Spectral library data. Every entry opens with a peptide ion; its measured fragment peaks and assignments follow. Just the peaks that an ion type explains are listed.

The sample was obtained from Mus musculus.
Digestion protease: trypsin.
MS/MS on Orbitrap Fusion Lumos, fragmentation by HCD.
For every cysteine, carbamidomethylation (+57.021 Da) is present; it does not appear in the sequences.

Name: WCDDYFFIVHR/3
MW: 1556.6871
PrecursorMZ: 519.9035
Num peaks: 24
120.081 100 imm(F)
136.076 24 imm(Y)
159.092 43 imm(W)
175.119 25 y1
262.669 5 y4++
276.066 5 int. CD
295.151 9 y2-NH3
312.179 27 y2
336.205 7 y5++
347.119 6 b2
391.094 20 int. CDD
394.125 7 int. DDY
411.248 77 y3
524.332 73 y4
554.157 6 int. CDDY
577.171 10 b4
671.399 79 y5
686.313 4 y10++
712.240 8 a5
740.235 7 b5
818.467 27 y6
887.303 6 b6
981.526 7 y7
1096.552 6 y8
Confidence in the match: firm, 99%

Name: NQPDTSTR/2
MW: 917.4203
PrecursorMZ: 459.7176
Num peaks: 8
175.119 21 y1
226.082 16 b2-NH3
338.667 8 y6++
363.199 6 y3
450.717 10 parent-H2O++
464.246 38 y4
579.271 14 y5
676.328 100 y6
Confidence in the match: firm, 98%